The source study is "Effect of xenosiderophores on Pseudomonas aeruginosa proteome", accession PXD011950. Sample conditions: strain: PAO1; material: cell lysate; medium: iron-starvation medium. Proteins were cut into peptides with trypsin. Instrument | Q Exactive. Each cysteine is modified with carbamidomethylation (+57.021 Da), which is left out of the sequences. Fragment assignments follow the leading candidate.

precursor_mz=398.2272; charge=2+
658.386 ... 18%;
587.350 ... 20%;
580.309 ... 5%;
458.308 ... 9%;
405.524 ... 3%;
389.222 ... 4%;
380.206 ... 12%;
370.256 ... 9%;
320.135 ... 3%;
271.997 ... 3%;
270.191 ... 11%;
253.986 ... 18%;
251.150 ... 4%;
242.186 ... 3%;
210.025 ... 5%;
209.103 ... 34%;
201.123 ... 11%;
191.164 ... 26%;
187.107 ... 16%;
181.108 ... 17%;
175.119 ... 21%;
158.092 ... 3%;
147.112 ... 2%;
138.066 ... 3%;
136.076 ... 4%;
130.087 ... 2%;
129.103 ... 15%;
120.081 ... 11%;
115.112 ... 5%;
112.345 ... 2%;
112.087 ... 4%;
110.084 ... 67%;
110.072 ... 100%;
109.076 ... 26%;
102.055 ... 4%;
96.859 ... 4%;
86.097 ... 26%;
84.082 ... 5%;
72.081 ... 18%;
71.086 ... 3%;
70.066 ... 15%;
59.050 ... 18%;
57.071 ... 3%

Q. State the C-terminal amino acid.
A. Arginine [R].

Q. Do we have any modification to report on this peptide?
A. Nope.

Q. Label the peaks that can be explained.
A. 175.119 -> y1, 458.308 -> y4, 587.350 -> y5, 658.386 -> y6, 209.103 -> b2, 158.092 -> y1-NH3, 320.135 -> b3-H2O, 181.108 -> a2, 389.222 -> precursor-H2O++, 86.097 -> imm(L/I), 102.055 -> imm(E), 110.072 -> imm(H), 112.087 -> imm(R-NH3)

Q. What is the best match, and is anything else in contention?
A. HAELLGR (95%)

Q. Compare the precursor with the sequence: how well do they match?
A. Calculated m/z: 398.2272; error: 0.0 ppm.

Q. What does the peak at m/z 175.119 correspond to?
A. That's y1 at m/z 175.119, in other words the last residue (R), charge 1+.

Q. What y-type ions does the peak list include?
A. y1, y4, y5 and y6.